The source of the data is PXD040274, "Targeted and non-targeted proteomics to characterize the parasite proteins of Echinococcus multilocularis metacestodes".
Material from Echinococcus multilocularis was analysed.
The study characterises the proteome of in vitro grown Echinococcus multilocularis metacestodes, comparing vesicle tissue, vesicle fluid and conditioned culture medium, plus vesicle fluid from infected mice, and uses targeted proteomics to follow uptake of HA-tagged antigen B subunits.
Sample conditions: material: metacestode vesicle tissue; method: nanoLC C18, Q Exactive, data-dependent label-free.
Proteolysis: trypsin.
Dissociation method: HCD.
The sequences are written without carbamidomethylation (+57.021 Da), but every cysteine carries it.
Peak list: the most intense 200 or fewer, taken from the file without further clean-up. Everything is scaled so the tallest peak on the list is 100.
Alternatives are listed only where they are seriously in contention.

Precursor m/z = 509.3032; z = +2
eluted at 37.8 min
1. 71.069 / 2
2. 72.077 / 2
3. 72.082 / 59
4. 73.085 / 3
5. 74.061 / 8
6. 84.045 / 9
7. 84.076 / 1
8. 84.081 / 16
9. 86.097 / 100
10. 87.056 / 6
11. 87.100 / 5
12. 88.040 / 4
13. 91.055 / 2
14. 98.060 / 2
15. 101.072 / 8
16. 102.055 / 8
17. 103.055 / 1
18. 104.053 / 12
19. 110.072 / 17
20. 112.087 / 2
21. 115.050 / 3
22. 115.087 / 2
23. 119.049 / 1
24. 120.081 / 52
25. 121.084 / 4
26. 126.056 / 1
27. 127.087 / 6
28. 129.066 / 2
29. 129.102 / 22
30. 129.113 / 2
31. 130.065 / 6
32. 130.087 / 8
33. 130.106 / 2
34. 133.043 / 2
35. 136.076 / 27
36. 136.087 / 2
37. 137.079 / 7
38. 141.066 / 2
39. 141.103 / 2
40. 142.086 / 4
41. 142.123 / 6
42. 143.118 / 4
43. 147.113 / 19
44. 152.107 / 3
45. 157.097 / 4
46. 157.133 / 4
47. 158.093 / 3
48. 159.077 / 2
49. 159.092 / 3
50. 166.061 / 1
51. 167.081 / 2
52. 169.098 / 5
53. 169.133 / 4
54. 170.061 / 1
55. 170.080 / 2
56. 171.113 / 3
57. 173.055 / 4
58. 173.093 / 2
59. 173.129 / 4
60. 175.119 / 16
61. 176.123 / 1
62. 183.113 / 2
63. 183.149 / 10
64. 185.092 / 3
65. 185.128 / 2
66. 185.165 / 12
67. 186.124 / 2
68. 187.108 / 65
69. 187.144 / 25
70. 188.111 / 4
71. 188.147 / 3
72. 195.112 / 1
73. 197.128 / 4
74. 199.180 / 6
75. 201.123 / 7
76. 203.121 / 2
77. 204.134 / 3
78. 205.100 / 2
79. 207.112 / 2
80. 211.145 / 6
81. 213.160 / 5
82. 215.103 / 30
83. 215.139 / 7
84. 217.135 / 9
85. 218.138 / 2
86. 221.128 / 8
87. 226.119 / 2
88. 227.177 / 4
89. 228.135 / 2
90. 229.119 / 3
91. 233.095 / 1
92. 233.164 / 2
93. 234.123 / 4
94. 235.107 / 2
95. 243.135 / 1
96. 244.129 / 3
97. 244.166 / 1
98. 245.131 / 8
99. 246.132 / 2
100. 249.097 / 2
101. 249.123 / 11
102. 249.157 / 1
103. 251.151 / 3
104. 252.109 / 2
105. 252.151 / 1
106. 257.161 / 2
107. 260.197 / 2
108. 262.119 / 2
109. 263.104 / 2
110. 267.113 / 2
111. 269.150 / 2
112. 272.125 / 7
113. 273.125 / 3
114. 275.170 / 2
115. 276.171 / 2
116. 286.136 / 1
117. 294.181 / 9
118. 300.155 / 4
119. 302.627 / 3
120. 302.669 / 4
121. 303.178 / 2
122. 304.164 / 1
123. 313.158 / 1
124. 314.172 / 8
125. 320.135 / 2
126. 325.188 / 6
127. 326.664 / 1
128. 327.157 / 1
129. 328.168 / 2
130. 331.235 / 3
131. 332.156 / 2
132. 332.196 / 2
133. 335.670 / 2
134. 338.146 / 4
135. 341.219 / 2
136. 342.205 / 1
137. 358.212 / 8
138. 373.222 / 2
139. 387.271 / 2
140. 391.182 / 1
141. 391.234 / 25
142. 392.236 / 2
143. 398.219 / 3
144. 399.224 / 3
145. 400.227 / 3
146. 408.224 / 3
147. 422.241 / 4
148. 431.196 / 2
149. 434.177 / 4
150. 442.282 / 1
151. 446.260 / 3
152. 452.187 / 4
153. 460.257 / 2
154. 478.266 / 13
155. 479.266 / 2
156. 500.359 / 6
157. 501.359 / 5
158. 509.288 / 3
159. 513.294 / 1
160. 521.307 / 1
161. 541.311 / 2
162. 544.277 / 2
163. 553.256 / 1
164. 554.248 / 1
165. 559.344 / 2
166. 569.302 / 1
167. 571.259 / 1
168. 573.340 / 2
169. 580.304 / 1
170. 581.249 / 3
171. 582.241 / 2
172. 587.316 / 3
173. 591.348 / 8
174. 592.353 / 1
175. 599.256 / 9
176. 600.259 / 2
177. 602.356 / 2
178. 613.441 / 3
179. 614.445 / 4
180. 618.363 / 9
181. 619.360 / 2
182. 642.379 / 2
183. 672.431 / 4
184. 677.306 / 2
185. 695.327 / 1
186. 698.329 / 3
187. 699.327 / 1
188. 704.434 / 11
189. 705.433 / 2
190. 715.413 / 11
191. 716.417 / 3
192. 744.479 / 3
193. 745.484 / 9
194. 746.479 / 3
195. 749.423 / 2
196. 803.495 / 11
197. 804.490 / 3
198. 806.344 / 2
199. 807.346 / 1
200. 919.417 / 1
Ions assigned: y1 = 147.11 | y2 = 294.18 | y3 = 391.23 | y4 = 478.27 | y5 = 591.35 | y6 = 704.43 | y7 = 803.50 | b2 = 215.10 | b3 = 314.17 | y1-H2O = 129.10 | y1-NH3 = 130.09 | y2-H2O = 276.17 | y3-H2O = 373.22 | y4-H2O = 460.26 | y5-H2O = 573.34 | a1 = 88.04 | a2 = 187.11 | internal-SP-CO = 157.10 | internal-SP-H2O = 167.08 | internal-LS-CO = 173.13 | internal-LS-H2O = 183.11 | internal-SP = 185.09 | internal-VL-CO = 185.17 | internal-LL-CO = 199.18 | internal-LS = 201.12 | internal-VL = 213.16 | internal-PF-CO = 217.14 | internal-LL = 227.18 | internal-PF = 245.13 | Imm-V = 72.08 | Imm-K-NH3 = 84.08 | Imm-L/I = 86.10 | Imm-F = 120.08 | Imm-V iso1 = 73.09 | Imm-L/I iso1 = 87.10 | Imm-F iso1 = 121.08 | a2 iso1 = 188.11 | internal-PF-CO iso1 = 218.14 | internal-PF iso1 = 246.13 | y3 iso1 = 392.24 | y4 iso1 = 479.27 | y5 iso1 = 592.35 | y6 iso1 = 705.43
Possible peptides:
- DVVLLSPFK - 99%
Molecular formula: C49H80N10O13
Calculated monoisotopic mass: 1016.5906 Da
Precursor error: +1.2 ppm
Bonds covered: 7 of 8
From protein: MAP kinase-activating death domain protein (EmuJ_001176400, A0A068XY95)
Residues: 1026-1034